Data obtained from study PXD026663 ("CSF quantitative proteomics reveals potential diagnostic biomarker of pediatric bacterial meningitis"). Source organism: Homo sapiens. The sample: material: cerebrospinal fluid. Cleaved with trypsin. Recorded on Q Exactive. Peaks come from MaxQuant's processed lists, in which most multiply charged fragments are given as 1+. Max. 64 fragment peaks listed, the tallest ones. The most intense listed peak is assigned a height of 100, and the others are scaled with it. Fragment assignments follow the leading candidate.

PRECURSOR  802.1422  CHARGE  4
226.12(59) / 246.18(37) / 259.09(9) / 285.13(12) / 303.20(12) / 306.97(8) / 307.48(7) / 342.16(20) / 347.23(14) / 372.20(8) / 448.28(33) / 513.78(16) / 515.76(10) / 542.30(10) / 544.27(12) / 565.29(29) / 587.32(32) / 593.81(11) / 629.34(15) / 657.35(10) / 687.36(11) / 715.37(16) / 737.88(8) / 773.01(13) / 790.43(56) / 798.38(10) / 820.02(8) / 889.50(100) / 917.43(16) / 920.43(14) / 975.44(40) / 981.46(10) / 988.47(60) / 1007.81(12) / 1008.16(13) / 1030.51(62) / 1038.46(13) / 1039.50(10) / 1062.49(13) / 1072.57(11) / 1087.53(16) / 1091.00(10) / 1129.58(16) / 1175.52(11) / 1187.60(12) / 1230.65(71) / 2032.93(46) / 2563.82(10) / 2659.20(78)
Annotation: 246.18 (y2), 259.09 (int EE), 285.13 (int FH), 347.23 (y3), 372.20 (b3), 448.28 (y4), 513.78 (y9²⁺), 515.76 (b8²⁺), 565.29 (b9²⁺), 587.32 (y10²⁺), 629.34 (b10²⁺), 657.35 (b5), 773.01 (b18³⁺), 790.43 (y7), 889.50 (y8), 917.43 (y15²⁺), 1030.51 (b8), 1129.58 (b9), 2032.93 (b16), 2659.20 (b21)
Best hit: GKWERPFEVKDTE(cam)EEDFHVDQVTTVK, 15%; else GKWERPFEVKDTEE(cam)EDFHVDQVTTVK, 15%; else GKWERPFEVKDTEEE(cam)DFHVDQVTTVK, 15%; else GKWERPFEVKD(cam)TEEEDFHVDQVTTVK, 15%
Precursor neutral mass: 3204.540 Da